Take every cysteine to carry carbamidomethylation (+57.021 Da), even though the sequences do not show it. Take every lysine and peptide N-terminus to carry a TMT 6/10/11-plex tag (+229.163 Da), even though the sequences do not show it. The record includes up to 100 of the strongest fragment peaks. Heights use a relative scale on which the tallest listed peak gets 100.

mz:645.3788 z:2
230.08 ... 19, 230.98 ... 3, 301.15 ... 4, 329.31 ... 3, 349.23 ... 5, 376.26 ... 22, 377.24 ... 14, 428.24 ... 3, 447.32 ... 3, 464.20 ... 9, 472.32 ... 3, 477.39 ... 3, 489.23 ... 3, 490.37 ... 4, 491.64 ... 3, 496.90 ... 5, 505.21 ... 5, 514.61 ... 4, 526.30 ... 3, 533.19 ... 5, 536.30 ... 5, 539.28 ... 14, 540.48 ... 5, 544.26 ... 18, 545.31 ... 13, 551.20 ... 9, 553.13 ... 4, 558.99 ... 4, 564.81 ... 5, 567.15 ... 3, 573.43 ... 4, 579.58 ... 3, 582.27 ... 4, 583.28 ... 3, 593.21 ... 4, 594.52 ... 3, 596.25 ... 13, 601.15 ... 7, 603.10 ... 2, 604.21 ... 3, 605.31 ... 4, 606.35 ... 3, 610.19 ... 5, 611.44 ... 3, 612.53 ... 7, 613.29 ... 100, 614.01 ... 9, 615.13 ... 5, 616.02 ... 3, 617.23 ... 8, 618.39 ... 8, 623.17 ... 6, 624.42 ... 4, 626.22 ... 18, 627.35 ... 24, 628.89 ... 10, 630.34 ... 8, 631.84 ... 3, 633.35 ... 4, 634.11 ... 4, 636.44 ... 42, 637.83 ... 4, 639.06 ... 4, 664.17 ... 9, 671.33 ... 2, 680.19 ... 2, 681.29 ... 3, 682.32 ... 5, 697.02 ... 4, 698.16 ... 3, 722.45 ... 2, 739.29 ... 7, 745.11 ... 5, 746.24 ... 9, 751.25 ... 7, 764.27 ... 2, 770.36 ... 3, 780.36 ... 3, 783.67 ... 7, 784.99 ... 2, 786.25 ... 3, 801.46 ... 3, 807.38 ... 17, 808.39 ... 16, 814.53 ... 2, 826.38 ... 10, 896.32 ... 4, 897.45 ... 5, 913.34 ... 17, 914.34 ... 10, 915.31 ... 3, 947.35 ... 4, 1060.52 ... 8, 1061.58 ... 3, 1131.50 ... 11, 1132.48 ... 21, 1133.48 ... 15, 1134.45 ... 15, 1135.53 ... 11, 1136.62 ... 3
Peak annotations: 376.26 is y1, 539.28 is y2, 626.22 is y3, 739.29 is y4, 826.38 is y5, 913.34 is y6, 464.20 is b2, 551.20 is b3, 664.17 is b4, 751.25 is b5, 533.19 is b3-18, 349.23 is a1, 636.44 is precursor-18^2, 540.48 is y2 M+1
Likeliest peptide: FSSLSYK
Probability: 99%
Formula: C55[13C]8H98N10[15N]2O16 | Theoretical neutral mass: 1288.7433 Da | Share of listed intensity explained: 23% | Cleavages seen: 6 of 6 | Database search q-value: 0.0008 | Species: Homo sapiens | Measured neutral mass: 1288.743 Da | Order not shown by the fragments: none

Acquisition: Species of origin: Homo sapiens. The sample: material: cells (streptavidin-enriched proximity-labeled proteins); genotype: doxycycline-inducible AT1R-APEX overexpression; extract: biotin-streptavidin enrichment; method: TMT multiplexed labeling, Orbitrap. The sample was digested using trypsin. Acquired with CID fragmentation. Fragment masses are of low resolution, good to about 0.5 m/z.